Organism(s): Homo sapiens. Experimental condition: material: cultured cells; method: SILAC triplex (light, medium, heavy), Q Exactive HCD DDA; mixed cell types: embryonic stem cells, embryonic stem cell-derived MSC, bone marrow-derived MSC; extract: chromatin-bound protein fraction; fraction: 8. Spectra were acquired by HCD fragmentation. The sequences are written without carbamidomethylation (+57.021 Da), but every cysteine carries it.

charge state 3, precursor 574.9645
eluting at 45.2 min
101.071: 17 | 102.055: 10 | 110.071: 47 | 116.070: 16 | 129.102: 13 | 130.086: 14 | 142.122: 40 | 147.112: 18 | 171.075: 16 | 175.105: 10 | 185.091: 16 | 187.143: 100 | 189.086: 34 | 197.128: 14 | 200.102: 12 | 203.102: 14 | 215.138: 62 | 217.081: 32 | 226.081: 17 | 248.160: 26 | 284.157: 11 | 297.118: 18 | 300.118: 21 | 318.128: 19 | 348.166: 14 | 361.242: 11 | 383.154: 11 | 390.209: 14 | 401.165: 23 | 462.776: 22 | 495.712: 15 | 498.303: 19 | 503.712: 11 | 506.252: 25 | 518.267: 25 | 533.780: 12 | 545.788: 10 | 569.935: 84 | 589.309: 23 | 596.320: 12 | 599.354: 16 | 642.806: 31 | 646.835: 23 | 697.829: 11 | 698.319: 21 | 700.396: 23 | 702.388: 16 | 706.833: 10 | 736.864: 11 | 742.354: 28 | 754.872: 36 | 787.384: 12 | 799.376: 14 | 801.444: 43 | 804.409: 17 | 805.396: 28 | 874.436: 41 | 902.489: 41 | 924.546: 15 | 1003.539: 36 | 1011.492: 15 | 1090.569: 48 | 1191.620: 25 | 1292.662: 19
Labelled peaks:
- 147.112: y1
- 248.160: y2
- 361.242: y3
- 498.303: y4
- 599.354: y5
- 700.396: y6
- 801.444: y7
- 902.489: y8
- 1003.539: y9
- 1090.569: y10
- 545.788: y10^2
- 1191.620: y11
- 1292.662: y12
- 646.835: y12^2
- 754.872: y14^2
- 805.396: y15^2
- 215.138: b2
- 129.102: y1-H2O
- 130.086: y1-NH3
- 116.070: y2-NH3^2
- 197.128: b2-H2O
- 284.157: b3-H2O
- 187.143: a2
- 171.075: int(TS-H2O)
- 175.105: int(TT-CO)
- 185.091: int(TT-H2O)
- 189.086: int(TS)
- 203.102: int(TT)
- 217.081: int(SE)
- 300.118: int(TSE-H2O)
- 318.128: int(TSE)
- 102.055: immonium E
- 110.071: immonium H
Peptide call: ITSETTSTTTTTHITK
Confidence in the match: 99%
Modified residues: none
Bonds covered: 14 of 15
Protein match: Band 4.1-like protein 3 (EPB41L3, Q9Y2J2)
Order taken from the database: S3-E4
Probable co-eluting peptide: QNAQCLHGDIAQSQR (3+), giving y3 390.209, y4 518.267, y6 702.388, y8 874.436, y9 1011.492